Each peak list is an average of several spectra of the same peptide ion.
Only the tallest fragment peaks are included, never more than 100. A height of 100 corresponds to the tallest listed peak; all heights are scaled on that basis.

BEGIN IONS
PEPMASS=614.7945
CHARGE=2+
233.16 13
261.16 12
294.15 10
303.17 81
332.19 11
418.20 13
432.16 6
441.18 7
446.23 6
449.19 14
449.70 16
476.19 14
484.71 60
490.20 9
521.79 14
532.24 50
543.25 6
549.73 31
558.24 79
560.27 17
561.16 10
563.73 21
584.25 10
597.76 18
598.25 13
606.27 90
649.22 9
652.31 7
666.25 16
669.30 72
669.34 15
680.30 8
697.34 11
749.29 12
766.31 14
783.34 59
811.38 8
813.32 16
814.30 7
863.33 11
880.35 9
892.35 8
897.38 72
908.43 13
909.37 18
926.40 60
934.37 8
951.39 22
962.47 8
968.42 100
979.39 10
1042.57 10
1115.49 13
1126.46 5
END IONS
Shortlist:
* LFANNHNDQR (prob. 99%)
Modified residues: none
Elemental formula: C51H77N19O17
Residues whose order the peaks leave open: Q9-R10
Peak annotations:
233.16 → a2
261.16 → b2
303.17 → y2
332.19 → b3
418.20 → y3
446.23 → b4
449.19 → y7(2+)
449.70 → y7(2+) M+1
476.19 → y8-NH3(2+)
484.71 → y8(2+)
532.24 → y4
543.25 → b5-NH3
549.73 → y9-NH3(2+)
558.24 → y9(2+)
560.27 → b5
606.27 → p-NH3(2+)
669.30 → y5
669.34 → a6
680.30 → b6-NH3
697.34 → b6
766.31 → y6-NH3
783.34 → y6
811.38 → b7
880.35 → y7-NH3
897.38 → y7
909.37 → b8-NH3
926.40 → b8
951.39 → y8-NH3
968.42 → y8
1115.49 → y9

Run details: Species of origin: Zea mays. Precursors were fragmented using CID.